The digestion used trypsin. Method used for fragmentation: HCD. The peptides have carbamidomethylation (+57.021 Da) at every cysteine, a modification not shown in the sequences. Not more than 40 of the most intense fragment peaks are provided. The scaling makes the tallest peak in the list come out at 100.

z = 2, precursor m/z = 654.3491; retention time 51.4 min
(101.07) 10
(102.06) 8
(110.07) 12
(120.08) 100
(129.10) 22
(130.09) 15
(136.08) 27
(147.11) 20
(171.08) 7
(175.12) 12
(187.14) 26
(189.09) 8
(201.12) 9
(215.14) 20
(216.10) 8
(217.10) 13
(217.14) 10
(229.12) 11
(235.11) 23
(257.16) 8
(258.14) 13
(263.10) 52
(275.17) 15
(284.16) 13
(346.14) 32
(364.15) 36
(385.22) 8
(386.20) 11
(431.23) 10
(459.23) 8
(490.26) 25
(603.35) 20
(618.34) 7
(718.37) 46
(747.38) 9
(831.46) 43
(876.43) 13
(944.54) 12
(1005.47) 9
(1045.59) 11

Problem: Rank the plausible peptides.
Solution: FDTLIDLSQQK
P(correct): 0.99
Other possibilities: none close

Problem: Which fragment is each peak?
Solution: 120.08 -> immonium F; 263.10 -> b2; 718.37 -> y6; 831.46 -> y7; 364.15 -> b3; 346.14 -> b3-H2O; 187.14 -> internal TL-CO; 490.26 -> y4; 235.11 -> a2; 129.10 -> y1-H2O; 603.35 -> y5; 147.11 -> y1; 215.14 -> internal TL; 130.09 -> y1-NH3; 275.17 -> y2; 258.14 -> y2-NH3; 944.54 -> y8; 229.12 -> internal ID; 386.20 -> y3-NH3; 1045.59 -> y9; 101.07 -> immonium Q; 201.12 -> internal LS; 216.10 -> internal SQ; 257.16 -> y2-H2O; 459.23 -> b4-H2O; 385.22 -> y3-H2O

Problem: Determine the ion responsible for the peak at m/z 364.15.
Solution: The peak at m/z 364.15 is b3: the first 3 residues (FDT), charge 1+.

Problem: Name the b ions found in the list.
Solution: b2 and b3.

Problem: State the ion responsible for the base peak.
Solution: The m/z 120.08 peak is immonium F, meaning the immonium ion of phenylalanine.